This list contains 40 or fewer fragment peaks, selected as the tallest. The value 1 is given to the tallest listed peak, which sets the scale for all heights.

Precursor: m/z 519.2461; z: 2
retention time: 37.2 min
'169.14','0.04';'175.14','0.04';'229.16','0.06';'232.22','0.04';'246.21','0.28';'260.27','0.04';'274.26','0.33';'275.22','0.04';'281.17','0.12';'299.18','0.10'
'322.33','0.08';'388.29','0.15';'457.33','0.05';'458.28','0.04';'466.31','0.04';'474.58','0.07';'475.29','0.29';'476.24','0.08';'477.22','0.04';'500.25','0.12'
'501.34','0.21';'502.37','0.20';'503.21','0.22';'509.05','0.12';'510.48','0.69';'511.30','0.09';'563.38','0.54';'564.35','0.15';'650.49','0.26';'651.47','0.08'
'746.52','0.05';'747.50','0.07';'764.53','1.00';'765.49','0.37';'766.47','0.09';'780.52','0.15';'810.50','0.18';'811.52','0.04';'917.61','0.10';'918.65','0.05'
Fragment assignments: 175.14 is y1, 322.33 is y2, 466.31 is y4, 563.38 is y5, 650.49 is y6, 764.53 is y7, 274.26 is b2, 388.29 is b3, 475.29 is b4, 746.52 is y7-18, 747.50 is y7-17, 457.33 is b4-18, 246.21 is a2, 510.48 is precursor-18^2+, 476.24 is b4 iso1, 564.35 is y5 iso1, 651.47 is y6 iso1, 765.49 is y7 iso1
Leading candidate: C(+71.04)VNSPGSFR (prob. 70%) or something else (prob. 30%)

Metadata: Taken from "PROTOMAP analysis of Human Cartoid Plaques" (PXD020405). Material from Homo sapiens was analysed. Sample details: material: carotid atherosclerotic plaque tissue; clinical group: carotid atherosclerosis; method: SDS-PAGE in-gel tryptic digest, label-free LC-MS/MS; fraction: gel band 5. The sample was digested using trypsin. The spectra were recorded with CID fragmentation. Fragment m/z values are accurate only to about 0.5.